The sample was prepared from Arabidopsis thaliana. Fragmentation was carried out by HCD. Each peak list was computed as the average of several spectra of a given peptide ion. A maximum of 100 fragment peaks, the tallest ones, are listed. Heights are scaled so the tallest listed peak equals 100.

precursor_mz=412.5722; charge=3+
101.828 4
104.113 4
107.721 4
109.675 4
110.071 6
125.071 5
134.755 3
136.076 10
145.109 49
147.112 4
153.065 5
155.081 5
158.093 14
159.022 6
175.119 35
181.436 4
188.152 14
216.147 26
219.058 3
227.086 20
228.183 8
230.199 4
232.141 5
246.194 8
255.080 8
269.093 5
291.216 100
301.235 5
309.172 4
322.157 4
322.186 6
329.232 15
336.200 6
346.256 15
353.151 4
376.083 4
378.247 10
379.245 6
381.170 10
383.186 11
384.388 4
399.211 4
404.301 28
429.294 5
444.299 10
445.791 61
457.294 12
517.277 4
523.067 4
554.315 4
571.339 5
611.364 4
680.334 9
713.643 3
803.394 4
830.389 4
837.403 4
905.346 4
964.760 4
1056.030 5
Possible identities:
#1 [+144.1021]-ALQNTC[+57.0215]LK[+144.1021]	0.99
Chemical formula: C47[13C]6H94N14[15N]2O15S
Theoretical neutral mass: 1234.6947 Da
Share of listed intensity explained: 41%
Residues whose order the peaks leave open: T5-C6
Assignments: {"291.22": "y1", "145.11": "whole tag", "404.30": "y2", "216.15": "b1", "329.23": "b2", "188.15": "a1", "457.29": "b3", "571.34": "b4", "429.29": "a3", "301.24": "a2", "554.32": "b4-NH3"}